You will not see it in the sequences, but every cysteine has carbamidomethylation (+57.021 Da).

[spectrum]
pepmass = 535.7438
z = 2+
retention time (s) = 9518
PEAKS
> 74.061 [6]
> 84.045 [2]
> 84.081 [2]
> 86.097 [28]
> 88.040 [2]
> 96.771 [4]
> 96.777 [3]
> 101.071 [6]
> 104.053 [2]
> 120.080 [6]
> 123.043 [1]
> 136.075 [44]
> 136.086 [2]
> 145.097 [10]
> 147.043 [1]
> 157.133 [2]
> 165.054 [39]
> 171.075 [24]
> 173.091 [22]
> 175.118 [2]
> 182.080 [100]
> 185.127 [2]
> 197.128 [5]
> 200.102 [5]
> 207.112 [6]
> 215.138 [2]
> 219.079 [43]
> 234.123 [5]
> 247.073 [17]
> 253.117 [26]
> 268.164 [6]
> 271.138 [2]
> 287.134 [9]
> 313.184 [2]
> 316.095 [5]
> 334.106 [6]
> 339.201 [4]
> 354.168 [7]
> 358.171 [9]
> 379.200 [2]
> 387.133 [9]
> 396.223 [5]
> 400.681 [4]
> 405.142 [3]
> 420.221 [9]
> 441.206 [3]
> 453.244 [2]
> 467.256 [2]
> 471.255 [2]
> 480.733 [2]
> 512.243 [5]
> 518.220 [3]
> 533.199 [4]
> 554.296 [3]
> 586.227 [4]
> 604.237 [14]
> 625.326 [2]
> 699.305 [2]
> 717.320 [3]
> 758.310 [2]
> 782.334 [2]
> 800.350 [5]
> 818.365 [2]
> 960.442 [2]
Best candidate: DMSAQALTAY (confidence 99%)
PTMs: none | Precursor mass error: -1.8 ppm | Intensity explained: 73% | Bond coverage: 8 of 9 | Neutral mass: 1069.473 Da | Cleavage: one end was not made by the enzyme | Stretches of unproven order: D1-M2
Peaks accounted for: y_1 (182.080), y_2 (253.117), y_3 (354.168), b_2 (247.073), b_3 (334.106), b_4 (405.142), b_5 (533.199), b_6 (604.237), b_7 (717.320), b_8 (818.365), b_3-H2O (316.095), b_4-H2O (387.133), b_6-H2O (586.227), b_7-H2O (699.305), b_8-H2O (800.350), a_1 (88.040), a_2 (219.079), int(TA-CO) (145.097), int(AL-CO) (157.133), int(TA) (173.091), int(AL) (185.127), int(LT-H2O) (197.128), int(AQ) (200.102), int(LT) (215.138), int(AQA) (271.138), int(SAQ) (287.134), int(QAL) (313.184), int(SAQA) (358.171), immonium T (74.061), immonium Q-NH3 (84.045), immonium L/I (86.097), immonium Q (101.071), immonium M (104.053), immonium Y (136.075)

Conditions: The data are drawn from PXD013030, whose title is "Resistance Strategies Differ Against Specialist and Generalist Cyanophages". Sample details: organism: Synechococcus; treatment: cyanophage infection. The digestion used trypsin. Instrument: Q Exactive; fragmentation: HCD.